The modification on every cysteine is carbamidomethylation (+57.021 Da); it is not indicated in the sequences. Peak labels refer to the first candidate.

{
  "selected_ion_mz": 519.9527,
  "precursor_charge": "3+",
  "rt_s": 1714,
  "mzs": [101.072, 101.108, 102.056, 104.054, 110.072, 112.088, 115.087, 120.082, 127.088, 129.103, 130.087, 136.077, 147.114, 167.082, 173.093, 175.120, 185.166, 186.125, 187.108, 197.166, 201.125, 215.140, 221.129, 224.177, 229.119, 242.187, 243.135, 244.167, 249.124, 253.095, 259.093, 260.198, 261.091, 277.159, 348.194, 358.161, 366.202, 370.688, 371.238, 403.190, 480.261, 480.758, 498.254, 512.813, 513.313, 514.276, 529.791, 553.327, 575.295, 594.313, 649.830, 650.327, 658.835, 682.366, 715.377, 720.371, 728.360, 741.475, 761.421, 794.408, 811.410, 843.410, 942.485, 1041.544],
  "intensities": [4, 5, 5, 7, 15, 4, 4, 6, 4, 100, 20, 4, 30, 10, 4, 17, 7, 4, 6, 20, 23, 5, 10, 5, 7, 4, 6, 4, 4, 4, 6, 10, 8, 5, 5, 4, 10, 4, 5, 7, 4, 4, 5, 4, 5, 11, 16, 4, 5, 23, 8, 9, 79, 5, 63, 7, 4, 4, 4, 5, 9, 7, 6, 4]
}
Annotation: y11^2 = 658.84; y12^2 = 715.38; y10^2 = 594.31; y1 = 175.12; y9^2 = 529.79; parent-NH3^3 = 514.28; y6^2 = 366.20; y11-NH3^2 = 650.33; y11-H2O^2 = 649.83; y7-NH3 = 843.41; y8-NH3 = 942.49; y5 = 575.30; a1 = 101.11; b2-H2O = 224.18; immonium E = 102.06; int(EEV) = 358.16; immonium R-NH3 = 112.09; b2 = 242.19; y8^2 = 480.26; y9-NH3 = 1041.54
Leading candidate: KIEEVVERANNTR - 99%
Mods: none | Molecular formula: C64H112N22O23 | Theoretical neutral mass: 1556.8271 Da | Bond coverage: 8 of 12 | Species: Homo sapiens | Measured neutral mass: 1556.836 Da

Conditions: Material from Homo sapiens was analysed. Conditions of this sample: method: Q Exactive, LC-MS/MS. The protease used was trypsin. How were the ions fragmented? By HCD.